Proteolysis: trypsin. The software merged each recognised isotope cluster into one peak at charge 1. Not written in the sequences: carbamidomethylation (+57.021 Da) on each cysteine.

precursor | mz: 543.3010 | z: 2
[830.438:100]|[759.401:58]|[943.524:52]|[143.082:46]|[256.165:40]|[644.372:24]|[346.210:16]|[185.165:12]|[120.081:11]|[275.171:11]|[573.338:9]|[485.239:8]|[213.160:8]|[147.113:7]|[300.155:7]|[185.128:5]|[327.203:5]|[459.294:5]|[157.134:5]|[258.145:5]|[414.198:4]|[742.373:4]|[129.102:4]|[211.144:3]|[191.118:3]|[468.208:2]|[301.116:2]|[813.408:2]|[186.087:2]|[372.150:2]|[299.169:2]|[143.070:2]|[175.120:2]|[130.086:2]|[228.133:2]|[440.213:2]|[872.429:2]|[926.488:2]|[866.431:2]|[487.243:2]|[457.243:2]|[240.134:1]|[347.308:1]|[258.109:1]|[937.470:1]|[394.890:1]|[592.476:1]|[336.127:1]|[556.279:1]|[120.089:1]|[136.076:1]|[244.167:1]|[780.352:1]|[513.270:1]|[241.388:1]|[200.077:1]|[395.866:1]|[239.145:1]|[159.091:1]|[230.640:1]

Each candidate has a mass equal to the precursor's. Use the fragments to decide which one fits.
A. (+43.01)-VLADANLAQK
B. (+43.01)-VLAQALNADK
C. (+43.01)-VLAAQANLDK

Final answer: A, (+43.01)-VLADANLAQK. Matched b and y fragment ions: 13 for A, 7 for B and 7 for C.

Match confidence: 85%
Interpreted peaks: 830.438 [y8], 759.401 [y7], 943.524 [y9], 143.082 [b1], 256.165 [b2], 644.372 [y6], 346.210 [y3], 275.171 [y2], 573.338 [y5], 147.113 [y1], 300.155 [int. LAD], 185.128 [int. LA], 327.203 [b3], 459.294 [y4], 157.134 [int. LA-CO], 258.145 [y2-NH3], 414.198 [int. DANL], 742.373 [y7-NH3], 129.102 [y1-H2O], 301.116 [int. DAN], 813.408 [y8-NH3], 186.087 [int. AN], 372.150 [int. ADAN], 299.169 [int. ANL], 130.086 [y1-NH3], 228.133 [int. NL], 926.488 [y9-NH3], 258.109 [int. ADA], 513.270 [b5]